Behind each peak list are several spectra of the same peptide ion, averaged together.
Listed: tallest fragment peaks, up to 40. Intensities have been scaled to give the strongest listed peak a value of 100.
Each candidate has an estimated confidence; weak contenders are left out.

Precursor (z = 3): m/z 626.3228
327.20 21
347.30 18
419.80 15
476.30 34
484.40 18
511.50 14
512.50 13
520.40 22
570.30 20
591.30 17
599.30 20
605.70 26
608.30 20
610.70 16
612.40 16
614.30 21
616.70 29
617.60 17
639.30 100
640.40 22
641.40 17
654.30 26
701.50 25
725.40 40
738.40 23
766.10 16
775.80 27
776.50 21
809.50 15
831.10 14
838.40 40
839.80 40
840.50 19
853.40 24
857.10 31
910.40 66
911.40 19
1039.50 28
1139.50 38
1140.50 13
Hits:
1. VVQPTEAIEGDVYESLK - secure
Modified residues: none
Chemical formula: C83H133N19O30
Theoretical neutral mass: 1875.9466 Da
Intensity explained: 74%
Fragment annotation:
327.20 21 b_3
347.30 18 y_3
419.80 15 b_8²⁺
476.30 34 y_4
484.40 18 b_9²⁺
511.50 14 none
512.50 13 none
520.40 22 y_9²⁺
570.30 20 b_11²⁺
591.30 17 none
599.30 20 none
605.70 26 none
608.30 20 none
610.70 16 none
612.40 16 y_11²⁺
614.30 21 none
616.70 29 none
617.60 17 none
639.30 100 y_5
640.40 22 y_5 M+1
641.40 17 none
654.30 26 b_6
701.50 25 b_13²⁺
725.40 40 b_7
738.40 23 y_6
766.10 16 b_14²⁺
775.80 27 y_14²⁺
776.50 21 none
809.50 15 b_15²⁺
831.10 14 none
838.40 40 b_8
839.80 40 y_15²⁺
840.50 19 none
853.40 24 y_7
857.10 31 b_16-H2O²⁺
910.40 66 y_8
911.40 19 y_8 M+1
1039.50 28 y_9
1139.50 38 b_11
1140.50 13 b_11 M+1

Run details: Sample: Schizosaccharomyces pombe. Which fragmentation method? CID. Low-resolution MS/MS; allow 0.5 m/z on fragment masses.